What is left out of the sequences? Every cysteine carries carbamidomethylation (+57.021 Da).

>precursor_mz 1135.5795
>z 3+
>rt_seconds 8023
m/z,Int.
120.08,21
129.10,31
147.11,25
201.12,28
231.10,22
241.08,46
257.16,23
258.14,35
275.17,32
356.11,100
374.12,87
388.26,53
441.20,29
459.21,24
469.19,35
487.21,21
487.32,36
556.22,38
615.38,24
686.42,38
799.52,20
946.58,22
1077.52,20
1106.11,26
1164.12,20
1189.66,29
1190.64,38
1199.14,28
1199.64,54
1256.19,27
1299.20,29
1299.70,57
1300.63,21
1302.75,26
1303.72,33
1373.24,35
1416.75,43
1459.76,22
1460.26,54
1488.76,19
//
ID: EEDLSSFSIADLKDLSSHQLNEFLAQVLQK
Match confidence: confident
Next best: n/a
Modifications: none
Molecular formula: C150H238N38O52
Calculated mass: 3403.7147 Da
Mass error: +0.6 ppm
Protein: Leukotriene A-4 hydrolase (Lta4h, P24527)
Residues: 481-510
Taxon: Mus musculus
Order taken from the database: E1-D3, S5-F7, S8-I9, A10-D11, L12-Q19, N21-E22, F23-L24
Peaks accounted for: 120.08 -> Imm-F, 129.10 -> y1-H2O, 147.11 -> y1, 201.12 -> internal-LS, 231.10 -> a2, 241.08 -> b2-H2O, 257.16 -> y2-H2O, 258.14 -> y2-NH3, 275.17 -> y2, 356.11 -> b3-H2O, 374.12 -> b3, 388.26 -> y3, 459.21 -> a4, 469.19 -> b4-H2O, 487.21 -> b4, 487.32 -> y4, 556.22 -> b5-H2O, 615.38 -> y5, 686.42 -> y6, 946.58 -> y8, 1106.11 -> y19^2, 1189.66 -> y10, 1190.64 -> y21-NH3^2, 1199.14 -> y21^2, 1199.64 -> y21^2 isotope, 1299.20 -> y23^2, 1299.70 -> y23^2 isotope, 1302.75 -> y11, 1459.76 -> y26^2, 1460.26 -> y26^2 isotope

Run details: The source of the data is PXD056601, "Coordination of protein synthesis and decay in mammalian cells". Sample: Mus musculus. Digestion protease: trypsin. For these measurements the instrument was Orbitrap Exploris 480 and fragmentation was done by HCD.